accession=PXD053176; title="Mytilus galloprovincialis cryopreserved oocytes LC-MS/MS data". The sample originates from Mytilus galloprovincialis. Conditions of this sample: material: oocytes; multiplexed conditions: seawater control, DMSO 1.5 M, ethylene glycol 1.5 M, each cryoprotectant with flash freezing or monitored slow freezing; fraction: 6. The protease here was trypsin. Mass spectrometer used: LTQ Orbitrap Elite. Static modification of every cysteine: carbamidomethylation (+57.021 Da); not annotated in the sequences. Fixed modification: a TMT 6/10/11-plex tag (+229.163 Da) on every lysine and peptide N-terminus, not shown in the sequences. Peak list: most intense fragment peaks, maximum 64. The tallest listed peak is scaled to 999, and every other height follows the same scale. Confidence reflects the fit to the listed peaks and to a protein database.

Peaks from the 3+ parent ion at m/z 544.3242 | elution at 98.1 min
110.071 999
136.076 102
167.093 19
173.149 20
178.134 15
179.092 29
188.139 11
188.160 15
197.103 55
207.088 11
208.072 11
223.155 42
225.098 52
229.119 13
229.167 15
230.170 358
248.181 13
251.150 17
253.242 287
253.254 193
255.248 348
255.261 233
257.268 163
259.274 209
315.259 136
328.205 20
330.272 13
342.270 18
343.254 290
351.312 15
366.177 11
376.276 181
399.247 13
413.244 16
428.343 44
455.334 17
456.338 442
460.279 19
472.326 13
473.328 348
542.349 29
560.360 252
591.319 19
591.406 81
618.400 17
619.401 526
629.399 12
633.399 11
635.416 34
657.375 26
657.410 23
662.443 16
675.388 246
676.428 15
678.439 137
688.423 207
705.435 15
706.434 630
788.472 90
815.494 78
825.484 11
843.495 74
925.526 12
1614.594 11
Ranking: {"ILYSHIDSPK": "99%"}
Mods: only the fixed ones | Elemental formula: C70[13C]8H125N15[15N]2O20 | Calculated monoisotopic mass: 1629.9496 Da | Mass error: +0.7 ppm | Backbone bonds with an ion: 9 of 9 | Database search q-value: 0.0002 | Protein's organism: Mytilus galloprovincialis
Peak identities: 110.071 imm H | 136.076 imm Y | 197.103 internal SH-CO | 207.088 internal SH-H2O | 223.155 internal HI-CO | 225.098 internal SH | 229.119 internal ID | 230.170 tag ion | 251.150 internal HI | 315.259 a1+ | 343.254 b1+ | 366.177 internal HID | 376.276 y1+ | 413.244 b5-H2O++ | 428.343 a2+ | 456.338 b2+ | 473.328 y2+ | 542.349 y3-H2O+ | 560.360 y3+ | 591.406 a3+ | 619.401 b3+ | 657.375 y4-H2O+ | 675.388 y4+ | 678.439 a4+ | 688.423 b4-H2O+ | 706.434 b4+ | 788.472 y5+ | 815.494 a5+ | 825.484 b5-H2O+ | 843.495 b5+ | 925.526 y6+